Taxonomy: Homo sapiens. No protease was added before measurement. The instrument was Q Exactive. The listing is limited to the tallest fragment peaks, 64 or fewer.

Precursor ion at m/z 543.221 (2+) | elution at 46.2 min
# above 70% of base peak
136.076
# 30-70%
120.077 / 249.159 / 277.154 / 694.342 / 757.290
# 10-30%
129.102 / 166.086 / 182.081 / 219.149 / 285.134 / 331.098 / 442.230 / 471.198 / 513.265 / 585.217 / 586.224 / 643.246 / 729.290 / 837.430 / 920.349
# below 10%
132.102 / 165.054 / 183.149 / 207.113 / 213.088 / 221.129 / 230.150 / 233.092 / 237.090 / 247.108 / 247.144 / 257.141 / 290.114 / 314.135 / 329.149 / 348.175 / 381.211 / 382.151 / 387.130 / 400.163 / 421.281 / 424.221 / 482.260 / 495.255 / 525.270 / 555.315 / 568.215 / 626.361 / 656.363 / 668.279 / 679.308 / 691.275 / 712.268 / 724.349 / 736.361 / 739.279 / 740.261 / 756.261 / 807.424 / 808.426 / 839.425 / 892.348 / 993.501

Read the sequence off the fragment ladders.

Since the precursor at m/z 543.221 has charge 2+, its neutral mass is 1084.427 Da.

b series, N-terminal residue first, counted from a proton (1.007):
b2 285.134: +284.127 = a mass that would fit F + H
b3 400.163: +115.029 = D
b4 471.198: +71.035 = A
b5 586.224: +115.026 = D
b6 643.246: +57.022 = G
b7 757.290: +114.044 = N
b8 920.349: +163.059 = Y
Last b ion to MH+ minus water: 147.08 = F

Result: <284.127>DADGNYF, incomplete where a mass is shown.

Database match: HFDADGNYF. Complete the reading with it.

284.127 Da is HF, whose residues add up to 284.127.
Calculated mass 1084.425 Da; observed 1084.427 Da.

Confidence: 0.99
Marked peaks: y1 +F at 166.086, y2 +Y at 329.149, b2 +HF at 285.134, b3 +D at 400.163, b4 +A at 471.198, b5 +D at 586.224, b6 +G at 643.246, b7 +N at 757.290, b8 +Y at 920.349, b3-H2O at 382.151, b5-H2O at 568.215, b7-H2O at 739.279, b7-NH3 at 740.261, a2 at 257.141, a7 at 729.290, imm Y at 136.076